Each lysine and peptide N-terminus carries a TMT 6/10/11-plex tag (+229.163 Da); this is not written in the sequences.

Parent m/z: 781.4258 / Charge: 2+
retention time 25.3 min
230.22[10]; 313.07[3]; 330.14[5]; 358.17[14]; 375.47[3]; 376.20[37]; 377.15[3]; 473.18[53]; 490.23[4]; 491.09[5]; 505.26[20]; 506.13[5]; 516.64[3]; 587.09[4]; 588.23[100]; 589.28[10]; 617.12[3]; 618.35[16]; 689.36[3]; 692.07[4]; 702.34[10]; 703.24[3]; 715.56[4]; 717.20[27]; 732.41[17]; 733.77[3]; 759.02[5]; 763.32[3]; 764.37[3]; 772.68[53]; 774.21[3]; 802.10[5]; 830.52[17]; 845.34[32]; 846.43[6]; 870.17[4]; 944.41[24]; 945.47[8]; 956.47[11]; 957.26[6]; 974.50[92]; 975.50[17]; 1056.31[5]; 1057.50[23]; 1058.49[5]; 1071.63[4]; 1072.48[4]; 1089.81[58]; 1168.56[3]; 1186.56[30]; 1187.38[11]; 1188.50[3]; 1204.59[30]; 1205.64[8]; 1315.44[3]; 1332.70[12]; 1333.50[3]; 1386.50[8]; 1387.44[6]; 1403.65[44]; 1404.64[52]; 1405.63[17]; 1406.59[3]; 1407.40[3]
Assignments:
m/z 376.20: y1
m/z 505.26: y2
m/z 618.35: y3
m/z 732.41: y4
m/z 845.34: y5
m/z 974.50: y6
m/z 1204.59: y8
m/z 358.17: b1
m/z 473.18: b2
m/z 588.23: b3
m/z 717.20: b4
m/z 830.52: b5
m/z 944.41: b6
m/z 1057.50: b7
m/z 1186.56: b8
m/z 956.47: y6-H2O
m/z 1071.63: y7-H2O
m/z 1072.48: y7-NH3
m/z 1168.56: b8-H2O
m/z 330.14: a1
m/z 689.36: a4
m/z 772.68: prec-H2O++
m/z 377.15: y1 isotope
m/z 506.13: y2 isotope
m/z 589.28: b3 isotope
m/z 846.43: y5 isotope
m/z 945.47: b6 isotope
m/z 975.50: y6 isotope
m/z 1058.49: b7 isotope
m/z 1187.38: b8 isotope
m/z 1205.64: y8 isotope
Hits: {"QDDELNLEK": "99%"}
Formula: C61[13C]8H114N14[15N]2O24
Monoisotopic mass: 1560.8401 Da
Error: -2.0 ppm
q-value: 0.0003

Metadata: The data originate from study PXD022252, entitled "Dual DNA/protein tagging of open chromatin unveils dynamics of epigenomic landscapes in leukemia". The sample comes from Homo sapiens. The sample: material: nuclear lysate; extract: streptavidin enrichment of biotin-tagged chromatin proteins. The protease used was trypsin. Setup: LTQ Orbitrap, CID. MS2 resolution: low (0.5 m/z tolerance).